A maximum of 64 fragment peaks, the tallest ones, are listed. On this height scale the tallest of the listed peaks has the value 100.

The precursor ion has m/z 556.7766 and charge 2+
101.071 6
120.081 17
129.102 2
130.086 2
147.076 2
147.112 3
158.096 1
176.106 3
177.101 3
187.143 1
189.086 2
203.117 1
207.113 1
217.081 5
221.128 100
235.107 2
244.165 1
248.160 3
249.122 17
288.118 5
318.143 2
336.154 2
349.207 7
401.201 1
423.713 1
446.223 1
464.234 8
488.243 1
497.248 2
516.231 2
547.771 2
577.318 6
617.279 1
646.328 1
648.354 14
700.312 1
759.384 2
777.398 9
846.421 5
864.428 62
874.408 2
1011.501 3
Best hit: TFSEALDTTK
Estimated confidence: secure
PTMs: none; Elemental formula: C48H77N11O19; Calculated mass: 1111.5397 Da; Matched intensity: 91%; Backbone bonds with an ion: 9 of 9; Measured neutral mass: 1111.539 Da
Fragment assignments: 120.081: F immonium | 129.102: y1-H2O | 130.086: y1-NH3 | 147.112: y1 | 189.086: int. SE-CO | 207.113: int. FS-CO | 217.081: int. SE | 221.128: a2 | 235.107: int. FS | 248.160: y2 | 249.122: b2 | 288.118: int. SEA | 318.143: b3-H2O | 336.154: b3 | 349.207: y3 | 401.201: int. SEAL | 423.713: y8-H2O(2+) | 446.223: y4-H2O | 464.234: y4 | 497.248: y9-H2O(2+) | 547.771: prec-H2O(2+) | 577.318: y5 | 648.354: y6 | 759.384: y7-H2O | 777.398: y7 | 846.421: y8-H2O | 864.428: y8 | 1011.501: y9

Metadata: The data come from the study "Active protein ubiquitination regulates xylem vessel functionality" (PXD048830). Biological source: Arabidopsis thaliana. enzyme=trypsin. How were the spectra acquired? On Q Exactive Plus, using HCD.